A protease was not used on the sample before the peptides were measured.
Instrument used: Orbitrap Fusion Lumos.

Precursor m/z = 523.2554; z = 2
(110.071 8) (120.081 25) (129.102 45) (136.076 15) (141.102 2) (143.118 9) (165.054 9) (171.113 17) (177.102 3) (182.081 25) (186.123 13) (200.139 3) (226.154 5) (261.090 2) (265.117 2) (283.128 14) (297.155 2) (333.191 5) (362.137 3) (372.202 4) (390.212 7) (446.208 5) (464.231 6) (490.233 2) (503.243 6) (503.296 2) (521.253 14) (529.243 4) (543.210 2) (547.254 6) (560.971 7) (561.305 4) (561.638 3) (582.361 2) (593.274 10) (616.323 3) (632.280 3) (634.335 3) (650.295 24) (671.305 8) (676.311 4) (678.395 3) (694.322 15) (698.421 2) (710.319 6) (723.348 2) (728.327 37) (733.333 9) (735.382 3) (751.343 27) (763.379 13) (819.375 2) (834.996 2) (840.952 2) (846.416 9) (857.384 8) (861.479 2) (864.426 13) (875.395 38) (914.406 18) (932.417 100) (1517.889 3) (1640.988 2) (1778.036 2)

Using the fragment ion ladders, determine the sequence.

The precursor is at m/z 523.2554, its charge is 2+, and its neutral mass is 1044.496 Da.

y ladder, read from the C-terminal end, beginning with water plus a proton (19.018):
y1 182.081: +163.063 = Y
y2 283.128: +101.047 = T
y4 543.210: +260.082 = maybe E + M; order not shown
y5 671.305: +128.095 = K
y6 728.327: +57.022 = G
y7 875.395: +147.068 = F
y8 932.417: +57.022 = G
Taking the last y ion from MH+ leaves 113.09 = L/I

Beginning at a proton (1.007), read the b ions from the N-terminus:
b2 171.113: +170.106 = maybe A + V, or G + L/I; order not shown
b 503.296: +332.183 = a gap of unknown composition
b 634.335: +131.039 = M
b 763.379: +129.044 = E
b 864.426: +101.047 = T
Beyond the last b ion, up to the whole peptide (MH+, less water): 163.07 = Y

This spectrum was matched to IGFGKMETY, which has a computed mass of 1044.495 Da. The mass differences alone cannot distinguish L from I.

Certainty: very high, 99%
Fragment ions:
imm. F	120.08
imm. Y	136.08
a2	143.12
b2	171.11
y1	182.08
int GK	186.12
int ME	261.09
y2-H2O	265.12
y2	283.13
int FGK	333.19
int MET	362.14
int GFGK	390.21
int GKME	446.21
int FGKM	464.23
int KMET	490.23
b5	503.30
y4	543.21
b6-H2O	616.32
b6	634.34
y5	671.31
y6-H2O	710.32
y6	728.33
a7	735.38
b7	763.38
b8-H2O	846.42
y7-H2O	857.38
b8	864.43
y7	875.40
y8-H2O	914.41
y8	932.42